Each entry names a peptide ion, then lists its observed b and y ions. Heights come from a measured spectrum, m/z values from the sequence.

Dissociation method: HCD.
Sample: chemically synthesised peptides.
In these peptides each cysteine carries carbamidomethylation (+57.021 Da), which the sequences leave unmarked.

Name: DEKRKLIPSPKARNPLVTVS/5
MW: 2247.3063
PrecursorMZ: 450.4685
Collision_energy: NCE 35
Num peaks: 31
106.050 100 y1
187.090 1 b3++
205.118 3 y2
245.077 2 b2
329.188 1 b5++
356.545 1 b9+++
385.730 4 b6++
388.896 1 b10+++
405.234 2 y4
442.272 43 b7++
455.273 37 b12+++
490.798 6 b8++
507.307 10 b13+++
531.323 3 y15+++
534.314 21 b9++
545.321 11 b14+++
577.672 8 b15+++
582.840 2 b10++
591.354 2 y11++
615.367 40 b16+++
615.371 40 y6
646.888 2 b11++
648.390 20 b17+++
657.368 2 b5
682.072 5 b18+++
682.406 8 b12++
817.478 2 b14++
883.536 12 b7
922.547 5 b16++
972.081 2 b17++
1067.621 2 b9

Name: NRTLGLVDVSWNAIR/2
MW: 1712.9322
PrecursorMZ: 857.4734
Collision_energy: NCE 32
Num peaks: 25
175.119 55 y1
271.151 13 b2
288.203 3 y2
359.240 6 y3
372.199 3 b3
542.305 6 b5
655.389 4 b6
659.362 5 y5
678.357 5 b12++
713.875 14 b13++
746.394 19 y6
754.457 11 b7
845.463 98 y7
869.484 100 b8
960.490 20 y8
968.552 15 b9
1055.584 15 b10
1059.558 23 y9
1172.642 10 y10
1229.664 33 y11
1342.748 17 y12
1355.707 4 b12
1426.744 10 b13
1443.795 24 y13
1539.828 14 b14

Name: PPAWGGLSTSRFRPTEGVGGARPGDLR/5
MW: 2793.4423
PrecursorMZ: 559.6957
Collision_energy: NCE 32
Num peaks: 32
175.119 6 y1
195.113 4 b2
266.150 3 b3
279.156 2 y5++
288.203 100 y2
449.746 3 y9++
452.229 1 b4
460.251 1 y4
461.244 1 y14+++
499.281 1 y10++
509.251 1 b5
527.791 4 y11++
555.788 1 b11++
557.304 8 y5
562.301 2 y16+++
566.272 2 b6
580.965 1 b16+++
592.313 1 y12++
599.973 1 b17+++
629.322 2 b12++
642.836 1 y13++
643.345 1 y18+++
671.010 1 b20+++
679.356 2 b7
691.363 3 y14++
694.689 1 b21+++
707.373 1 b13++
766.388 1 b8
781.747 2 y23+++
798.081 1 b24+++
843.774 1 y24+++
867.453 2 y25+++

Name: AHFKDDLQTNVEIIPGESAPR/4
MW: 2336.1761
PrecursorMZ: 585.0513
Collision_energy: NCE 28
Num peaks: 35
209.103 6 b2
272.172 2 y2
300.150 1 b5++
343.209 2 y3
356.172 2 b3
357.182 100 y7++
390.856 1 b10+++
413.725 2 y8++
423.879 1 b11+++
430.241 9 y4
466.893 1 b12+++
478.235 1 b8++
484.267 1 b4
528.759 1 b9++
534.788 1 y10++
559.283 6 y5
585.781 16 b10++
599.294 1 b5
616.305 22 y6
635.315 19 b11++
689.344 1 b19+++
699.836 64 b12++
713.358 86 y7
755.897 1 y14++
756.378 24 b13++
812.920 3 b14++
826.442 2 y8
827.405 2 b7
939.526 1 y9
955.463 3 b8
1056.511 1 b9
1170.554 1 b10
1269.622 1 b11
1398.665 2 b12
1511.749 1 b13

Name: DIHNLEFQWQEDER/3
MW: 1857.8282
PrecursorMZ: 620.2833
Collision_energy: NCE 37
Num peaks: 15
175.119 26 y1
304.162 100 y2
366.177 36 b3
419.188 16 y3
435.211 3 b7++
480.220 50 b4
548.231 36 y4
593.304 40 b5
676.290 53 y5
722.347 63 b6
862.369 66 y6
869.415 15 b7
990.428 5 y7
997.474 11 b8
1137.496 1 y8

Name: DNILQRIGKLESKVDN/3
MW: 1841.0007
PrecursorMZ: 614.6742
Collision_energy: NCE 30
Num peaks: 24
133.061 11 y1
230.077 92 b2
248.088 4 y2
343.161 28 b3
347.156 4 y3
370.706 6 b6++
456.245 4 b4
466.756 6 y8++
562.283 11 y5
576.348 25 b10++
629.859 10 y11++
640.870 4 b11++
691.326 15 y6
693.889 38 y12++
740.405 6 b6
748.433 14 b13++
750.431 100 y13++
797.967 18 b14++
804.410 14 y7
806.973 25 y14++
855.481 10 b15++
910.510 6 b8
989.526 4 y9
1038.605 6 b9

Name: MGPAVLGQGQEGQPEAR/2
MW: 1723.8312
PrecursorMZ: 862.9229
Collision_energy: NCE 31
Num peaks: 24
175.119 7 y1
246.156 13 y2
286.122 17 b3
357.159 37 b4
375.199 1 y3
456.228 27 b5
472.251 49 y4
569.312 11 b6
600.310 3 y5
626.333 1 b7
635.313 2 y12++
657.331 22 y6
754.392 2 b8
768.892 14 y15++
786.374 10 y7
797.403 4 y16++
914.433 5 y8
971.454 40 y9
1099.513 15 y10
1156.534 100 y11
1253.594 5 b13
1269.618 88 y12
1368.687 16 y13
1439.724 5 y14

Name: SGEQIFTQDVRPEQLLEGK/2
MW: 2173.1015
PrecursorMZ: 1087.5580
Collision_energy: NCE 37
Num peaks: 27
145.061 22 b2
147.113 15 y1
204.134 60 y2
274.103 81 b3
333.177 25 y3
402.162 100 b4
446.261 21 y4
515.246 24 b5
559.345 8 y5
662.314 6 b6
687.404 3 y6
706.381 3 y12++
763.362 2 b7
830.439 4 y14++
913.499 14 y8
1069.600 14 y9
1168.668 65 y10
1261.617 10 b11
1283.695 19 y11
1411.754 12 y12
1487.713 5 b13
1512.802 29 y13
1615.771 4 b14
1659.870 37 y14
1728.855 2 b15
1772.954 8 y15
1841.939 2 b16

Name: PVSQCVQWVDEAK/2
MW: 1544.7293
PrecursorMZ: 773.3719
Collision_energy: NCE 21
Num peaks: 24
147.113 17 y1
197.128 76 b2
218.150 32 y2
284.160 30 b3
347.193 22 y3
412.219 26 b4
462.219 41 y4
561.288 24 y5
572.250 15 b5
671.318 24 b6
675.311 46 y11++
724.846 15 y12++
747.367 41 y6
799.377 40 b7
875.426 40 y7
974.494 24 y8
985.456 11 b8
1084.524 23 b9
1134.525 36 y9
1199.551 12 b10
1262.583 18 y10
1328.594 10 b11
1349.615 100 y11
1399.631 6 b12

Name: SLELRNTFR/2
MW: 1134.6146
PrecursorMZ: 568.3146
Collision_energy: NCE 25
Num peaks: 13
175.119 41 y1
201.123 19 b2
322.187 3 y2
330.166 10 b3
403.735 100 y6++
423.235 2 y3
443.250 2 b4
468.257 2 y7++
537.278 10 y4
599.351 7 b5
713.394 3 b6
814.442 4 b7
961.510 23 b8

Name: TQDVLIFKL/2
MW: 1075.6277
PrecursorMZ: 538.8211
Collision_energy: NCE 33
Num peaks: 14
132.102 10 y1
230.114 96 b2
260.197 98 y2
345.140 75 b3
407.265 100 y3
444.209 26 b4
488.297 3 y8++
520.349 44 y4
557.293 20 b5
633.433 44 y5
670.377 6 b6
732.502 21 y6
847.529 95 y7
975.587 6 y8

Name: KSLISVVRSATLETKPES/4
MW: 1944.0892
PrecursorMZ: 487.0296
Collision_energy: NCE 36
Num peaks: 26
106.050 36 y1
216.134 7 b2
235.092 2 y2
265.171 1 b5++
281.148 3 y5++
329.218 12 b3
332.145 100 y3
381.568 3 b11+++
402.211 3 y7++
439.905 1 y12+++
442.302 14 b4
460.240 17 y4
485.806 5 b9++
521.324 33 b10++
529.334 9 b5
561.288 38 y5
571.848 91 b11++
628.390 19 b12++
628.403 19 b6
659.354 4 y12++
690.330 23 y6
692.912 4 b13++
708.888 1 y13++
803.415 2 y7
1041.641 2 b10
1142.689 3 b11

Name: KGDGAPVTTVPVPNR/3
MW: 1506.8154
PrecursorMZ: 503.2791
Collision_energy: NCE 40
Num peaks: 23
175.119 13 y1
186.124 1 b2
193.611 1 y3++
263.635 14 b6++
289.162 1 y2
291.672 2 y5++
301.151 3 b3
313.169 1 b7++
358.172 1 b4
363.693 1 b8++
386.215 38 y3
429.209 42 b5
485.283 5 y4
526.262 7 b6
582.336 100 y5
625.330 14 b7
681.404 3 y6
690.367 1 y14++
726.378 4 b8
782.452 2 y7
827.426 7 b9
883.500 1 y8
926.494 1 b10